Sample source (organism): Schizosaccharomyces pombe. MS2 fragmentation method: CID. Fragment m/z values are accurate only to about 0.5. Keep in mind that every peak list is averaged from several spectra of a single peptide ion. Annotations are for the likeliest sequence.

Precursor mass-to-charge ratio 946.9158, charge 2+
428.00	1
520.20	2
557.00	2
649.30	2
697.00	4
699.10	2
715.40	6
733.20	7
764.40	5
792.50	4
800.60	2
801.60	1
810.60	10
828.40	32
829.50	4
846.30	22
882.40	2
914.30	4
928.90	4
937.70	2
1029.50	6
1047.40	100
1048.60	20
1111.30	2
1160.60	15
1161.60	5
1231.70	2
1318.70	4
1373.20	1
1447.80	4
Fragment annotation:
520.20 → y4
649.30 → y5 +E
764.40 → y6 +D
1047.40 → y9 +PSV
1160.60 → y10 +L
1231.70 → y11 +A
1318.70 → y12 +S
1447.80 → y13 +E
733.20 → b8
1029.50 → y9-H2O
715.40 → b8-H2O
828.40 → b9-H2O
846.30 → b9 or y7-NH3
829.50 → b9-H2O iso1
1048.60 → y9 iso1
1161.60 → y10 iso1
Proposed peptides:
#1 SGTAEESALPSVDEEEDK | 0.90
Bonds covered: 8 of 17; From protein: Meiotically up-regulated gene 143 protein (mug143, P87133); Position in protein: 46-63; Taxon: Schizosaccharomyces pombe; Stretches of unproven order: S1-E5, P10-V12, E15-K18